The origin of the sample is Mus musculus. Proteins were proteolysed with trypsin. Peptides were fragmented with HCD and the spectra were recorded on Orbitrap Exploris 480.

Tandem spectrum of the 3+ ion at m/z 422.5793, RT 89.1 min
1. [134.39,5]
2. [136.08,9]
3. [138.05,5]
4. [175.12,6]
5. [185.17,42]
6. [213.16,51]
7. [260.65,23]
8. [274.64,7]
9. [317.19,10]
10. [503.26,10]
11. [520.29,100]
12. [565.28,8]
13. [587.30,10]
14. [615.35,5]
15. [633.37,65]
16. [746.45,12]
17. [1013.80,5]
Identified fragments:
| m/z | ion |
|---|---|
| 520.29 | y4 |
| 260.65 | y4^2 |
| 317.19 | y5^2 |
| 633.37 | b5 |
| 746.45 | b6 |
| 503.26 | y4-17 |
| 615.35 | b5-18 |
| 136.08 | immonium Y |
Ranking:
1) LYIKDILEMK | 50%